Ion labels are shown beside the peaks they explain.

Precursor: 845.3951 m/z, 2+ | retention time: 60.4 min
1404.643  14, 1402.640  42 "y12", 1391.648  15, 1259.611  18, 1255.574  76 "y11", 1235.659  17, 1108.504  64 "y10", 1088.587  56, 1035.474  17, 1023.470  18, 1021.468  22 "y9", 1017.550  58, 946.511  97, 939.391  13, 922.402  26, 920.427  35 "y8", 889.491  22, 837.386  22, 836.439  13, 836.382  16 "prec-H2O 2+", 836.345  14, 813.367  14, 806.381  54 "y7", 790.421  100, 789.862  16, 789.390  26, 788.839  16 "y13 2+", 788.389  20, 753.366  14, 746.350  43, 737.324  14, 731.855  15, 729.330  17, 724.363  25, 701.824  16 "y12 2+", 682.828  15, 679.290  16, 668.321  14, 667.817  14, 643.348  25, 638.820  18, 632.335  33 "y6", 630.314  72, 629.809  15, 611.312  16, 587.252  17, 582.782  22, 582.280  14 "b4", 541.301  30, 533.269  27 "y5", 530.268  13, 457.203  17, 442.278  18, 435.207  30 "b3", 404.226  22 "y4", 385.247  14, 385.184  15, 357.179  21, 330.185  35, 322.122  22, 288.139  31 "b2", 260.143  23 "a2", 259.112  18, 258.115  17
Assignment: IC(+71.04)FFSTNC(+71.04)VEGTAR (prob. 99%)
Mods: propionamide on C2 and propionamide on C8
Precursor error: +6.3 ppm
Bond coverage: 10 of 13
Precursor neutral mass: 1688.776 Da
Cleavage: one end was not made by the enzyme
Residues the ladder does not order: G11-R14

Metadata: The sample was taken from Homo sapiens. Sample details: material: cerebral cortex; clinical group: chronic traumatic encephalopathy; extract: sarkosyl-insoluble fraction. Cleavage enzyme: trypsin. These spectra were measured on timsTOF Pro.